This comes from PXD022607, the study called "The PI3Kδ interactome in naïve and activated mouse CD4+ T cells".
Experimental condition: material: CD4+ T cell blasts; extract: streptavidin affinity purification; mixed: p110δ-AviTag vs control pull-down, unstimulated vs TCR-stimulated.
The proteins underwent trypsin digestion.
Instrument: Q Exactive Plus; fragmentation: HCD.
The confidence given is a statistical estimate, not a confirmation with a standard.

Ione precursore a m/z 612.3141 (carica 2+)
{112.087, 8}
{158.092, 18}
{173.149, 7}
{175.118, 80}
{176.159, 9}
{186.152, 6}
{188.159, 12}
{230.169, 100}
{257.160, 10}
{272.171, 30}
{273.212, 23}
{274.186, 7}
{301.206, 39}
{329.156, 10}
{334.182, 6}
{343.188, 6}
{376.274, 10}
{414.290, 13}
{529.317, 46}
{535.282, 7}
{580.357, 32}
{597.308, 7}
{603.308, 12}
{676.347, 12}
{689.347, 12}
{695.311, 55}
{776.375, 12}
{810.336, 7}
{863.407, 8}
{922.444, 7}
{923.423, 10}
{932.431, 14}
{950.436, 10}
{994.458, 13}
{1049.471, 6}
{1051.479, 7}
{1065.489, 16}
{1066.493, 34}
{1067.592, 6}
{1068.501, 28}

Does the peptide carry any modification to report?
Yes, list a TMT 6/10/11-plex tag on the N-terminus and carbamidomethylation on C4.

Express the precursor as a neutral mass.
Applying (m/z − 1.00728) × 2 yields 1222.614 Da.

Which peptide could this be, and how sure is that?
1) [+229.1629]-ALDC[+57.0215]SSSVR | confident

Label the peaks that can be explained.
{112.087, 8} [immonium R-NH3]
{158.092, 18} [y1-NH3]
{173.149, 7} [none]
{175.118, 80} [y1]
{176.159, 9} [none]
{186.152, 6} [none]
{188.159, 12} [none]
{230.169, 100} [tag ion]
{257.160, 10} [y2-NH3]
{272.171, 30} [none]
{273.212, 23} [a1]
{274.186, 7} [y2]
{301.206, 39} [b1]
{329.156, 10} [none]
{334.182, 6} [none]
{343.188, 6} [none]
{376.274, 10} [none]
{414.290, 13} [b2]
{529.317, 46} [b3]
{535.282, 7} [y5]
{580.357, 32} [none]
{597.308, 7} [none]
{603.308, 12} [parent-H2O(2+)]
{676.347, 12} [none]
{689.347, 12} [b4]
{695.311, 55} [y6]
{776.375, 12} [b5]
{810.336, 7} [y7]
{863.407, 8} [b6]
{922.444, 7} [a7]
{923.423, 10} [y8]
{932.431, 14} [b7-H2O]
{950.436, 10} [b7]
{994.458, 13} [none]
{1049.471, 6} [none]
{1051.479, 7} [none]
{1065.489, 16} [none]
{1066.493, 34} [none]
{1067.592, 6} [none]
{1068.501, 28} [none]

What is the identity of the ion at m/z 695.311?
Assignment for m/z 695.311: y6, i.e. the last 6 residues (CSSSVR), charge 1+.

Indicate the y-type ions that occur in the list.
y1, y2, y5, y6, y7 and y8.